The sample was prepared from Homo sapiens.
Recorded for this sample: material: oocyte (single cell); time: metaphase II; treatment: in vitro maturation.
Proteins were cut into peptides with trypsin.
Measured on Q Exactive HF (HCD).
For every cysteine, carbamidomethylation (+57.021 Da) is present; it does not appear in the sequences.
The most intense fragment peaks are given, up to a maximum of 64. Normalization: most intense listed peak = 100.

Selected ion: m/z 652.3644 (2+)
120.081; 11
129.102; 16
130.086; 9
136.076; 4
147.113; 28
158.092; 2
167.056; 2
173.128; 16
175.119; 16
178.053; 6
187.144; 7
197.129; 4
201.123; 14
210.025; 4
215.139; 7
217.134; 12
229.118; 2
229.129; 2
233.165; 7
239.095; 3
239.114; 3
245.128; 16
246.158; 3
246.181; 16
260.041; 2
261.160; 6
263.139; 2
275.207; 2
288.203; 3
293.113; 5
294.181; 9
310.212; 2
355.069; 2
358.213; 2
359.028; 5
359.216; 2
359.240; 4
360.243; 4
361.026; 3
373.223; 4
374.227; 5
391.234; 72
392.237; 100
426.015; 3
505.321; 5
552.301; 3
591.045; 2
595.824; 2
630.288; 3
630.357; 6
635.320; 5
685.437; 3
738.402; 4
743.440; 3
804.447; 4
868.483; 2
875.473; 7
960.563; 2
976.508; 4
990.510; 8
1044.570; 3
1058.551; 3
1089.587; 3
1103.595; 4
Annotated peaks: 147.113 -> y1 +K; 246.181 -> y2 +V; 738.402 -> y6; 976.508 -> y8 +TH; 1089.587 -> y9 +L; 595.824 -> y10++ +T; 215.139 -> b2 +IT; 1058.551 -> b9; 129.102 -> y1-H2O; 130.086 -> y1-NH3; 197.129 -> b2-H2O; 310.212 -> b3-H2O; 187.144 -> a2; 136.076 -> imm. Y
Peptide candidates:
1) ITLTHTLYDVK (prob. 90%)
Molecular formula: C60H98N14O18
Calculated mass: 1302.7184 Da
Precursor mass error: -3.1 ppm
Bond coverage: 6 of 10
Protein's organism: Homo sapiens
Order taken from the database: T4-H5, T6-D9